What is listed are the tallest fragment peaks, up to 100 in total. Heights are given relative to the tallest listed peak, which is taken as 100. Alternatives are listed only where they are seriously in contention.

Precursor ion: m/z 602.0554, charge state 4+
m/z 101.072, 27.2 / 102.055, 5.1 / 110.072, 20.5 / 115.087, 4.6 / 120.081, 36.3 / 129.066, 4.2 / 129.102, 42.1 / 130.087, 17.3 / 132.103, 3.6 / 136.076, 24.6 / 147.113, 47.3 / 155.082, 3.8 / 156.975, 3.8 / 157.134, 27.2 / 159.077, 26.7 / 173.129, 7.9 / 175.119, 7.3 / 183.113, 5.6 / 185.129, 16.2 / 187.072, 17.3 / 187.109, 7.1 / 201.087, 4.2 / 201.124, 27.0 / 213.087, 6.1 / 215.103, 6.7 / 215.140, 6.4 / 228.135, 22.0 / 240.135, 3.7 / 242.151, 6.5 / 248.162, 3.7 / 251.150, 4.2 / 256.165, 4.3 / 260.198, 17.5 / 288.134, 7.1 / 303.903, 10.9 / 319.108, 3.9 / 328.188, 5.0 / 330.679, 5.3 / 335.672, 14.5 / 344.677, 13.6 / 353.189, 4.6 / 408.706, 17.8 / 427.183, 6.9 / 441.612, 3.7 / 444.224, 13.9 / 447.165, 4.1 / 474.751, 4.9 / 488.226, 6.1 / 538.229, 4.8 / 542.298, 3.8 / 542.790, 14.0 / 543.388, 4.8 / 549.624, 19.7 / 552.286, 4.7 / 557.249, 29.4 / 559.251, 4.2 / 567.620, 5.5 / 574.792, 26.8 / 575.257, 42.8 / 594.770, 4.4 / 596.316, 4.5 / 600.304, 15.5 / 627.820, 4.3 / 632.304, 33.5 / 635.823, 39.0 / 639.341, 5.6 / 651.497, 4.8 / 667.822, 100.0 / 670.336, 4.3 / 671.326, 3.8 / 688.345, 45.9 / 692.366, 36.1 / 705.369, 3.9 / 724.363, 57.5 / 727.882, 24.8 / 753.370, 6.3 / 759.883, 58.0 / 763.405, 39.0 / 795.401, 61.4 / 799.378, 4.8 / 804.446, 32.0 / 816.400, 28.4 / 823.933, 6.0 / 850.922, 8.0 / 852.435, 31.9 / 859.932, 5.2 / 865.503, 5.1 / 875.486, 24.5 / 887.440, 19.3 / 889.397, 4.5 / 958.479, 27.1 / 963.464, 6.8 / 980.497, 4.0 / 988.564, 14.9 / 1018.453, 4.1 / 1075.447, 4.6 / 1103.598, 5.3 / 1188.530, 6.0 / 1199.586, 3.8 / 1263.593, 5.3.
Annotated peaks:
147.113 → y1 +K
260.198 → y2 +L
474.751 → y8++
574.792 → y10++ +AE
1263.593 → y11 +D
632.304 → y11++
667.822 → y12++ +A
724.363 → y13++ +I
759.883 → y14++ +A
795.401 → y15++ +A
488.226 → b4
575.257 → b5 +S
288.134 → b5++
688.345 → b6 +L
344.677 → b6++
816.400 → b7 +Q
408.706 → b7++
887.440 → b8 +A
444.224 → b8++
958.479 → b9 +A
600.304 → b17+++
129.102 → y1-H2O
130.087 → y1-NH3
542.790 → y10-CH4SO++
635.823 → y12-CH4SO++
692.366 → y13-CH4SO++
727.882 → y14-CH4SO++
763.405 → y15-CH4SO++
850.922 → y16-NH3++
240.135 → b2-NH3
120.081 → b2-H2O++
557.249 → b5-H2O
670.336 → b6-H2O
335.672 → b6-H2O++
799.378 → b7-NH3
157.134 → internal AI-CO
159.077 → internal AS
173.129 → internal SL-CO
183.113 → internal SL-H2O
185.129 → internal AI
187.072 → internal AD
201.087 → internal AE
201.124 → internal SL
242.151 → internal LQ
256.165 → internal AAI
319.108 → internal C(+57.02)AS
447.165 → internal QC(+57.02)AS
101.072 → Q immonium
102.055 → E immonium
Call: KQC(+57.02)ASLQAAIADAEQRGEM(+15.99)ALK
Match confidence: 99%
Other candidates: none in contention
PTMs: carbamidomethylation on C3 and oxidation on M19
Elemental formula: C98H169N31O35S2
Theoretical neutral mass: 2404.1839 Da
Error: +3.6 ppm
Share of listed intensity explained: 74%
Bonds covered: 13 of 21
Measured neutral mass: 2404.192 Da

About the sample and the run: The sample derives from Homo sapiens. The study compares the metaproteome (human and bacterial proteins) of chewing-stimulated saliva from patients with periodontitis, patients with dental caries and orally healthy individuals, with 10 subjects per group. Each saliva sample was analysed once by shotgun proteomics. Sample conditions: material: stimulated saliva; extract: LysC and trypsin digest; method: nano-LC C18 reversed phase, Q Exactive HF, top12 DDA HCD. Protease used: trypsin. Dissociation method: HCD.